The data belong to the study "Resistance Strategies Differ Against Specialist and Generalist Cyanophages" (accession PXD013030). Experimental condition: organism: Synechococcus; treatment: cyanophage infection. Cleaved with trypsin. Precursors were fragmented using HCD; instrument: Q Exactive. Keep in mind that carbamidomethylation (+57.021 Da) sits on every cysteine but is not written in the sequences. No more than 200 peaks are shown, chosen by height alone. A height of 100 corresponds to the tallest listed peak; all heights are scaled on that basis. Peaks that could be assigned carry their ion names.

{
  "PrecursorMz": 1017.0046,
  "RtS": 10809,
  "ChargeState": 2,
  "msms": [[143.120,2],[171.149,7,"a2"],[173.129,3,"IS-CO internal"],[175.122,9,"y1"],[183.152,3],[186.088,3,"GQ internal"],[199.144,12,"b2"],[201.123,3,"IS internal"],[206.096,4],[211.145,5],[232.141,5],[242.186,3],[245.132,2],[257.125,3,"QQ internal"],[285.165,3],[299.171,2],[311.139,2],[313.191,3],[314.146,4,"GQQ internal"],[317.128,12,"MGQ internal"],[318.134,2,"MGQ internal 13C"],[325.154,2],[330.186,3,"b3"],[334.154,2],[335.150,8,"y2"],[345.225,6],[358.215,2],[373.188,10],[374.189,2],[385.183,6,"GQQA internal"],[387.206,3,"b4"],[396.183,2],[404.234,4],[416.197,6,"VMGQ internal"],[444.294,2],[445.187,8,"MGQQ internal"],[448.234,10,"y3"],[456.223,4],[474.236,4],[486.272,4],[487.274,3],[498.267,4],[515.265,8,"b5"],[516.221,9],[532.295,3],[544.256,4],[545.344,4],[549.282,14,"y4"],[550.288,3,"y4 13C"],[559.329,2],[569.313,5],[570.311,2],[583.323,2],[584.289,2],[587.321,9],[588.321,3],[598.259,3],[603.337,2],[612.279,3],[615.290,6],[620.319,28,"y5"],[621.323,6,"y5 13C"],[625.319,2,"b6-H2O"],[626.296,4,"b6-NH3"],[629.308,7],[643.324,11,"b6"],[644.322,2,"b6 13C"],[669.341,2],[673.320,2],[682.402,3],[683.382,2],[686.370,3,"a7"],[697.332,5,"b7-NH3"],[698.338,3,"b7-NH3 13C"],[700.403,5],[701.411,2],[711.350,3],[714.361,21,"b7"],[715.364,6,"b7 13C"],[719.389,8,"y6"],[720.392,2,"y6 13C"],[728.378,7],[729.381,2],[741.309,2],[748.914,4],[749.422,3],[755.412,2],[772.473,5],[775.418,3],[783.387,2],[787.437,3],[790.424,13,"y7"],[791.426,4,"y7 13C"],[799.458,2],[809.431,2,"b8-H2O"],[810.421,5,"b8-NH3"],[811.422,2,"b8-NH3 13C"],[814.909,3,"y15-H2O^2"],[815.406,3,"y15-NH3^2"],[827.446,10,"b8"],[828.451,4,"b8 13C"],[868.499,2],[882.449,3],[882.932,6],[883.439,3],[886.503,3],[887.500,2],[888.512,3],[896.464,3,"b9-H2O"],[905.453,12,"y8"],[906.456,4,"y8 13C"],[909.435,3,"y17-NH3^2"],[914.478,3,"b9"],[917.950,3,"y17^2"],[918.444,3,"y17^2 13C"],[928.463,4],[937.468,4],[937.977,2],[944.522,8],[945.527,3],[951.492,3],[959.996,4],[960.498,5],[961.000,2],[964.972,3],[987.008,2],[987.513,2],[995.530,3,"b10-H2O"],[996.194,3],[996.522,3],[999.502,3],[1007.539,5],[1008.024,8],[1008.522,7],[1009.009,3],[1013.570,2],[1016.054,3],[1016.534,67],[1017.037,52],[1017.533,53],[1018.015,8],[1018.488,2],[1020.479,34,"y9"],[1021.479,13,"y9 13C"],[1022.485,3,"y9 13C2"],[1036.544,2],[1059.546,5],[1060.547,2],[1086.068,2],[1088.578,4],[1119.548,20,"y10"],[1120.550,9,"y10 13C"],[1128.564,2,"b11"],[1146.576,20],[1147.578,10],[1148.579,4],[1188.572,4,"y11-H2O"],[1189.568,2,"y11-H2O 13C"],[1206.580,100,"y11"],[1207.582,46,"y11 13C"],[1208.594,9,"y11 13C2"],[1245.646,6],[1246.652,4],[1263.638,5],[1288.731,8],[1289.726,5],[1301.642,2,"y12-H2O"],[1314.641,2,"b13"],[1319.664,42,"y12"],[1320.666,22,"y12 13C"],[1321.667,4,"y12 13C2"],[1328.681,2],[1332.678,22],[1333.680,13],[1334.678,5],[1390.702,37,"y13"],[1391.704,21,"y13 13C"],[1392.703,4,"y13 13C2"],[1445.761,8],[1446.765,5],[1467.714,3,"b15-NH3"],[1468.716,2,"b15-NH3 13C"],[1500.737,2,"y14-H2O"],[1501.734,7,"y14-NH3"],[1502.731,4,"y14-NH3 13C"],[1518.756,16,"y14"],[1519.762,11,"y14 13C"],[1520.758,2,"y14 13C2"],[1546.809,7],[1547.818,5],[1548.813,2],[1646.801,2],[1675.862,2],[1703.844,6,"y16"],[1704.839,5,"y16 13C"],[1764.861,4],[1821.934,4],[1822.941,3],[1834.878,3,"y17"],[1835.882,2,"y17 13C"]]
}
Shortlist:
1. VVMGQQAISVDDAVATLCR: probable, 90%
Mods: only the fixed ones
Backbone bonds with an ion: 17 of 18
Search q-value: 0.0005
Measured neutral mass: 2031.995 Da